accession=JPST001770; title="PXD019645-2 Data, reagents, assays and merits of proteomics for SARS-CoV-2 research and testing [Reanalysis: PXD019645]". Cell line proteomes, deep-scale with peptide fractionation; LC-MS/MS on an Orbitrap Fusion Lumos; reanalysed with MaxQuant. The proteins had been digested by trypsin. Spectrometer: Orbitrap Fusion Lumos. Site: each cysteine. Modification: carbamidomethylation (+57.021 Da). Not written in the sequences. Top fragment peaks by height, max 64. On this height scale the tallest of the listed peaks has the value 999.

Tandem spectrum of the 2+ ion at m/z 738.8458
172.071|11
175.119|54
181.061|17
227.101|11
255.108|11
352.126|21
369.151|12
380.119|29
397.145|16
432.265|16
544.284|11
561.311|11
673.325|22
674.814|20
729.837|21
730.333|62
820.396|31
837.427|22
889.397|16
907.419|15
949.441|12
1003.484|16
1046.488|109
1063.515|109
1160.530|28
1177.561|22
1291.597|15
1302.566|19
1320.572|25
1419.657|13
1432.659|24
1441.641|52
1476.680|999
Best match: GAGNNPEFEETRR (firm)
Calculated mass: 1475.6753 Da | Mass error: +1.2 ppm | Explained intensity: 86% | Cleavages seen: 9 of 12 | Measured neutral mass: 1475.677 Da | Order taken from the database: P6-E7, F8-E9, T11-R12
Assignments: 175.12 y1 | 432.27 y3 | 561.31 y4 | 837.43 y6 | 1063.52 y8 | 1177.56 y9 | 1291.60 y10 | 674.81 y11^2 | 1419.66 y12 | 1302.57 b12 | 544.28 y4-NH3 | 673.33 y5-NH3 | 820.40 y6-NH3 | 949.44 y7-NH3 | 1046.49 y8-NH3 | 1160.53 y9-NH3 | 397.15 b5-NH3 | 729.84 precursor-H2O^2 | 730.33 precursor-NH3^2 | 1476.68 precursor